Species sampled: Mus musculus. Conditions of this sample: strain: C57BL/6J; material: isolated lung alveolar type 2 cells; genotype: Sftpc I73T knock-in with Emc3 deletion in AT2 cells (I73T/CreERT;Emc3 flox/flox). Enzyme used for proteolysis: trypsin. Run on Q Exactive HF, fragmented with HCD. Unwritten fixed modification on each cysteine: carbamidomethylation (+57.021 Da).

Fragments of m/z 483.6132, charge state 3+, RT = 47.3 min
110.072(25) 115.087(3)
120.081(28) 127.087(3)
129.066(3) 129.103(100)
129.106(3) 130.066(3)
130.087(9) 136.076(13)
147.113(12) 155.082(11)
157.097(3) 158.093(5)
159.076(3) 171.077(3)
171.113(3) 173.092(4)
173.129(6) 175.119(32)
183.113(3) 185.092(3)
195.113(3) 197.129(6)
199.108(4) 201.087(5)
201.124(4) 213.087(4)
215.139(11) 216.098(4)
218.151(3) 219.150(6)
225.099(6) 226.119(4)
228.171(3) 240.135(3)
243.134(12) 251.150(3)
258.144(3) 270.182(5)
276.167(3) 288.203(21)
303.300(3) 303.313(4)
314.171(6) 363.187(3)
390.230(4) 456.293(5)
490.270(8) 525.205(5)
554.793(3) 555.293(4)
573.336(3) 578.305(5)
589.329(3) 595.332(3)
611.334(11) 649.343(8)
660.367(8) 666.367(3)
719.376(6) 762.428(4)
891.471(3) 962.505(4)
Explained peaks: 175.119: y1 +R; 595.332: y4 +TYR; 666.367: y5 +A; 390.230: y6^2 +I; 490.270: y8^2 +AE; 554.793: y9^2 +E; 611.334: y10^2 +L; 228.171: b2 +VK; 158.093: y1-17; 578.305: y4-17; 649.343: y5-17; 762.428: y6-17; 891.471: y7-17; 962.505: y8-17; 314.171: int(LEA); 136.076: imm. Y
Interpretation: VKLEAEIATYRR
ID confidence: secure
PTMs: none | Calculated mass: 1447.8147 Da | Precursor error: +2.1 ppm | Matched intensity: 23% | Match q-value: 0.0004 | Organism: Mus musculus | Order taken from the database: V1-K2, A5-E6, T9-R11